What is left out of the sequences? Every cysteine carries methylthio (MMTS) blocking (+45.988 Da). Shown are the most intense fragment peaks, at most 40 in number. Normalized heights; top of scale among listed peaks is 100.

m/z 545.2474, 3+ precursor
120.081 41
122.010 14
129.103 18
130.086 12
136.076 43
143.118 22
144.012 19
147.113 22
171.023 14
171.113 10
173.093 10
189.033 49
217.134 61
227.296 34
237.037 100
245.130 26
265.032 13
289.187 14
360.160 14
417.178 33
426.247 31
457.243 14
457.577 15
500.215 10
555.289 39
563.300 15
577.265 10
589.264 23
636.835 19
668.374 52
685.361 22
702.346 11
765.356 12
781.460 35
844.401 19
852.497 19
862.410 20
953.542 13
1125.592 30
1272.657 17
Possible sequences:
1. DCPFGDTALLEHAAK (high, 99%)
PTMs: only the fixed ones
Molecular formula: C70H108N18O23S2
Calculated mass: 1632.7276 Da
Error: -4.4 ppm
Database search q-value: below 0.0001
Observed mass: 1632.720 Da
Residues whose order the peaks leave open: D1-C2, G5-D6
Peak assignments:
- 147.113: y1
- 289.187: y3
- 426.247: y4
- 555.289: y5
- 668.374: y6
- 781.460: y7
- 852.497: y8
- 953.542: y9
- 1125.592: y11
- 563.300: y11++
- 1272.657: y12
- 636.835: y12++
- 685.361: y13++
- 457.243: y13+++
- 265.032: b2
- 129.103: y1-H2O
- 130.086: y1-NH3
- 237.037: a2
- 173.093: internal TA
- 217.134: internal PF-CO
- 245.130: internal PF
- 417.178: internal PFGD
- 589.264: internal PFGDTA
- 120.081: Imm-F
- 457.577: y13+++ 13C

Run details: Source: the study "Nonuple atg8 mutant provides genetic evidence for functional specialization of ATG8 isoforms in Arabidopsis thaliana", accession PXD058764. The sample originates from Arabidopsis thaliana. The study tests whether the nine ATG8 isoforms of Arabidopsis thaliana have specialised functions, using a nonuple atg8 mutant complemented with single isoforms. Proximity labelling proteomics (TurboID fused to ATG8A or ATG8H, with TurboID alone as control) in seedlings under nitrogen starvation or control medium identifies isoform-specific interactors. Recorded for this sample: strain: Col-0; material: seedlings, 7-day-old; extract: streptavidin pull-down of biotinylated proteins, on-bead trypsin digest. Proteins were proteolysed with trypsin. The fragmentation method was HCD, and the measurements were made on Orbitrap Exploris 480.